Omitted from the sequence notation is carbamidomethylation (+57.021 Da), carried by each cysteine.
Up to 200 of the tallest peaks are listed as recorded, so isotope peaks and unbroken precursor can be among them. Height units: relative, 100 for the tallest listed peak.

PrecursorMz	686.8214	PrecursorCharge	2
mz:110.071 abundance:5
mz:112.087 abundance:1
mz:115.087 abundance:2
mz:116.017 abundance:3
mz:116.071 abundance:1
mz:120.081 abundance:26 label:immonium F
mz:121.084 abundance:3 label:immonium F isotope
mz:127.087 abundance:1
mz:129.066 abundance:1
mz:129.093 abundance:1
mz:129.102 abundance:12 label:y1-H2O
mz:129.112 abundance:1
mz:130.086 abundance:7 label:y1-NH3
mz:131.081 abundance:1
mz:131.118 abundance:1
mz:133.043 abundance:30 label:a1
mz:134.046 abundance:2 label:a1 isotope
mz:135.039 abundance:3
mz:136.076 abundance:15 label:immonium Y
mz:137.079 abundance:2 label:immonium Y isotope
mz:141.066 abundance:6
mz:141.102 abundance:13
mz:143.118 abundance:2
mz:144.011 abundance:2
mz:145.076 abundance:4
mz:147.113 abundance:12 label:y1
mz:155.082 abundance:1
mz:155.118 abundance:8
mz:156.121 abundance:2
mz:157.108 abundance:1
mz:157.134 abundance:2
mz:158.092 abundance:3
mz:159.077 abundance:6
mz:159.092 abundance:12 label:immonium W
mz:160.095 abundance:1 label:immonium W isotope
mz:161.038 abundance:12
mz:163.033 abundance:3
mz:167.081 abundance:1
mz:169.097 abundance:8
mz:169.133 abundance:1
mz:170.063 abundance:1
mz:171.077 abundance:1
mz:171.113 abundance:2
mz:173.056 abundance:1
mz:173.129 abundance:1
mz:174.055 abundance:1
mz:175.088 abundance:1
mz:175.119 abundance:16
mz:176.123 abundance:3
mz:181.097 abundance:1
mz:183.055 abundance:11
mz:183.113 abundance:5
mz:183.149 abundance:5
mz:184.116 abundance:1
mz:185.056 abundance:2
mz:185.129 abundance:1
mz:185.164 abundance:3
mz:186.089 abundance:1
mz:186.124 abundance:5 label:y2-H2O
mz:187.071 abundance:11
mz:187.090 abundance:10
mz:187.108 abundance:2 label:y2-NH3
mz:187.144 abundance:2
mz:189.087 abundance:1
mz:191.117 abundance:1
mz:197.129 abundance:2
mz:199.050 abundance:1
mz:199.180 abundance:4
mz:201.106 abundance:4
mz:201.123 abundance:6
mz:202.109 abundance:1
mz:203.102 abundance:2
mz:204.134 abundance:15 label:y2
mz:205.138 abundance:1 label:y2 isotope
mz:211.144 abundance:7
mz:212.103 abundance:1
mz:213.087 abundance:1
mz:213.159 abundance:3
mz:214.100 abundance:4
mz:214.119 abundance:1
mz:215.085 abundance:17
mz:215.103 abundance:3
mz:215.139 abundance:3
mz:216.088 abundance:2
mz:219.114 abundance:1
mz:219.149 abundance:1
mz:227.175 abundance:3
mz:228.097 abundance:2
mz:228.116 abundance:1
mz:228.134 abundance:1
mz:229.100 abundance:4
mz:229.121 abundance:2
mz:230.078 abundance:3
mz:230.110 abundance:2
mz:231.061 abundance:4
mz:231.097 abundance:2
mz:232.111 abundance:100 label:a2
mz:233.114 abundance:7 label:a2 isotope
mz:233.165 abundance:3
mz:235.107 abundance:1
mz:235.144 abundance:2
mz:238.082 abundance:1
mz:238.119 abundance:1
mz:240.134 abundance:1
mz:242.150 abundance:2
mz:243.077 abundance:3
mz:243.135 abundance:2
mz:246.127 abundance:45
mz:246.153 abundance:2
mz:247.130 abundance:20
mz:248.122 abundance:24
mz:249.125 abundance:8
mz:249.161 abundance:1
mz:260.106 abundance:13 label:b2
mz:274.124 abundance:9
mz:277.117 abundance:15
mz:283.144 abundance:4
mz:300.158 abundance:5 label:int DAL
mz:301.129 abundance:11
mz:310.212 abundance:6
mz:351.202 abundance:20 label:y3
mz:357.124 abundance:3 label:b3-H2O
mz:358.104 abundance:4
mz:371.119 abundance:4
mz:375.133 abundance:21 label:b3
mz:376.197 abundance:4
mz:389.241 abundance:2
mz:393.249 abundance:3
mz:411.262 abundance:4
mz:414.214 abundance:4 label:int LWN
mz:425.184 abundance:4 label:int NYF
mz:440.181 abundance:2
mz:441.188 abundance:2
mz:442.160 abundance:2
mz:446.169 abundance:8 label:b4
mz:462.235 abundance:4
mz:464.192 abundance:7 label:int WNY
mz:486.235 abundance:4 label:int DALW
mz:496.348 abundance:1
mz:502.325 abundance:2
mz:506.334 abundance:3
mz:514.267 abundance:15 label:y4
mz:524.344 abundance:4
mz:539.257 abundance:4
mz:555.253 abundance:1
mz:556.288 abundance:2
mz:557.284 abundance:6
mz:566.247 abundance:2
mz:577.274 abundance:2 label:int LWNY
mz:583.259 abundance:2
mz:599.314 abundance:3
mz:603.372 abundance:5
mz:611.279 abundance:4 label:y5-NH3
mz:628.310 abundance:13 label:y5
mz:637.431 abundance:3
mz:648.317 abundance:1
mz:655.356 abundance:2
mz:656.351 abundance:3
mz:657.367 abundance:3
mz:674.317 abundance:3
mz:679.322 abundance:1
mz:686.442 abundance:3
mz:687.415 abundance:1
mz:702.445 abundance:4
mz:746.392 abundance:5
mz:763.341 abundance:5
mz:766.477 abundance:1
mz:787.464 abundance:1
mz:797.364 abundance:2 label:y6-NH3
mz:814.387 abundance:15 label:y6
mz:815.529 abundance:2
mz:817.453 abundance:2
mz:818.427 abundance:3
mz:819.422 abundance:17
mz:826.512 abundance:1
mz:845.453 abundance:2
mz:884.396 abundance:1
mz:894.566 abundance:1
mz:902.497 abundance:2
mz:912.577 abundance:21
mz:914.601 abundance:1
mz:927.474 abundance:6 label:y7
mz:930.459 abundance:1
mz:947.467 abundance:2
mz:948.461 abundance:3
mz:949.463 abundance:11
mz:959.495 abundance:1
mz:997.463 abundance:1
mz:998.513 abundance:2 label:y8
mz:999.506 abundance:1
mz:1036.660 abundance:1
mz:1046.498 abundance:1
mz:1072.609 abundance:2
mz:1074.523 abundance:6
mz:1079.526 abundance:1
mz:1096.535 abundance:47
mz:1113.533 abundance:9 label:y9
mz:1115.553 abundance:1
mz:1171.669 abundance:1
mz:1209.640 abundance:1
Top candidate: CVDALWNYFGK, probability 99%
Modifications: only the fixed ones | Theoretical neutral mass: 1371.6282 Da | Explained intensity: 38% | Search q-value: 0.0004 | Observed mass: 1371.628 Da | Residues whose order the peaks leave open: C1-V2

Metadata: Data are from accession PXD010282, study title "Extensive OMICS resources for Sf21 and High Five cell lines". Species in the dataset: Spodoptera frugiperda and Trichoplusia ni. The sample: strain: Sf21; material: cells; extract: tryptic peptides, high pH reversed-phase prefractionated; method: MaxQuant Andromeda peak list, HCD FTMS. The proteins had been digested by trypsin. These are deconvoluted peaks, so an ion of higher charge, the precursor included, can appear at its 1+ m/z.